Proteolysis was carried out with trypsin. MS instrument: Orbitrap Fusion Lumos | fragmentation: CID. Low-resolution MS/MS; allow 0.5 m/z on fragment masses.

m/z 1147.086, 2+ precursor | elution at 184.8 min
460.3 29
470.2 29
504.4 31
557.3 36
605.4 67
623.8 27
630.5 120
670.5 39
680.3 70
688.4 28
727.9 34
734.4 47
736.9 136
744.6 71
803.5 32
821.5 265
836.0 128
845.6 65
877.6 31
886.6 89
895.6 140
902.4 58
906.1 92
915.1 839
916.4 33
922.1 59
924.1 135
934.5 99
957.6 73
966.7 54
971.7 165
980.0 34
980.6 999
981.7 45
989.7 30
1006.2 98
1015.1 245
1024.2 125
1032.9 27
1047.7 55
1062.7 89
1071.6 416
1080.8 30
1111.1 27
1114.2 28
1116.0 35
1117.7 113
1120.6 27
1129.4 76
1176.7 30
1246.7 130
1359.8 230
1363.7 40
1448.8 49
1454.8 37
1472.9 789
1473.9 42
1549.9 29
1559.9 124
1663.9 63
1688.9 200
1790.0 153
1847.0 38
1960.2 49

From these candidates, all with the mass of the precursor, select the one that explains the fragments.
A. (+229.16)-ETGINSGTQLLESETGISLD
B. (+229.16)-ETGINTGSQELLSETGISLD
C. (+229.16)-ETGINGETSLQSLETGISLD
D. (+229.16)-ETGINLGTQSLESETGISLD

Candidate B. The number of matched b and y ions is 18 for A, 25 for B, 17 for C and 16 for D.

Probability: 99%
Peak labels:
b12+	1472.9
y8+	821.5
b11+	1359.8
b14+	1688.9
b8-H2O+	971.7
b15+	1790.0
b10+	1246.7
b13+	1559.9
b4+	630.5
b9+	1117.7
y9+	934.5
b5+	744.6
y6+	605.4
b6+	845.6
y16+	1663.9
y10+	1047.7
y14+	1448.8
b17+	1960.2
y7+	734.4
b12+ isotope	1473.9
b16+	1847.0
b12-H2O+	1454.8
y8-H2O+	803.5
y5+	504.4
b8+	989.7
y11+	1176.7
y15+	1549.9
b2+	460.3